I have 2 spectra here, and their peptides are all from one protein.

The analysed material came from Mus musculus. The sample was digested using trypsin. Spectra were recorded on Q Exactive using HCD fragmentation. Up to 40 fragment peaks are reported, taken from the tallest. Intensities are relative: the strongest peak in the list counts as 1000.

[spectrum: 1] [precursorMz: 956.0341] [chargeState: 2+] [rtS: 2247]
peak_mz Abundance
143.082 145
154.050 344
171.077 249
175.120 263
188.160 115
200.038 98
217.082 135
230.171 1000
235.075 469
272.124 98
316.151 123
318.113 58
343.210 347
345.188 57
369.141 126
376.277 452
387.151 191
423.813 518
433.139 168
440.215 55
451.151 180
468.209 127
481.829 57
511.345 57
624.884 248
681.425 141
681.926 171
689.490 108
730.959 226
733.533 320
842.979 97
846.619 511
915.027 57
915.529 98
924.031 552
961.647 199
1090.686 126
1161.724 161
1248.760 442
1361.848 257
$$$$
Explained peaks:
mz,ion
376.277,y1 +K(+229.16)
733.533,y2 +K(+229.16)
846.619,y3 +I
961.647,y4 +D
1090.686,y5 +E
1161.724,y6 +A
1248.760,y7 +S
624.884,y7++
1361.848,y8 +L
681.425,y8++
730.959,y9++ +V
235.075,b2 +SM(+15.99)
451.151,b4 +TD
171.077,b2-CH4SO
272.124,b3-CH4SO
318.113,b3-H2O
387.151,b4-CH4SO
433.139,b4-H2O
924.031,precursor-CH4SO++
217.082,int(TD)
316.151,int(TDV)
230.171,cleaved tag
681.926,y8++ isotope
Best candidate: SM(+15.99)TDVLSAEDIK(+229.16)K(+229.16)
Estimated confidence: 99%
Could also be: none in contention

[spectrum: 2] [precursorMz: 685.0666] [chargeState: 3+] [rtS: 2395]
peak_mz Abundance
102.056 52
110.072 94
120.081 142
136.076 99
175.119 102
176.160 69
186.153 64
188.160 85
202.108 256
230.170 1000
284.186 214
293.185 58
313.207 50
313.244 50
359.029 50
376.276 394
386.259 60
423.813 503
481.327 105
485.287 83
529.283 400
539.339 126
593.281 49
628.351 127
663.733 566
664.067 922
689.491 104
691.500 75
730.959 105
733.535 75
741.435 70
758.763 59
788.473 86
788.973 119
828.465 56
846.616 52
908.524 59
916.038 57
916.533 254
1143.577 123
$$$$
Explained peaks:
mz,ion
376.276,y1 +K(+229.16)
733.535,y2 +K(+229.16)
846.616,y3 +I
423.813,y3++
481.327,y4++ +D
730.959,y9++
788.473,y10++ +D
593.281,b3 +(+229.16)-M(+15.99)TD
529.283,b3-CH4SO
628.351,b4-CH4SO
741.435,b5-CH4SO
828.465,b6-CH4SO
1143.577,b9-CH4SO
663.733,precursor-CH4SO+++
102.056,E immonium
230.170,cleaved tag
664.067,precursor-CH4SO+++ isotope
788.973,y10++ isotope
Best candidate: (+229.16)-M(+15.99)TDVLSAEDIK(+229.16)K(+229.16)
Estimated confidence: 99%
Could also be: none in contention

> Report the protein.
Parvalbumin alpha (Pvalb, P32848).

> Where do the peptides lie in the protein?
SMTDVLSAEDIKK (2-14), MTDVLSAEDIKK (3-14).

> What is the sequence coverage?
13/110 residues (12%).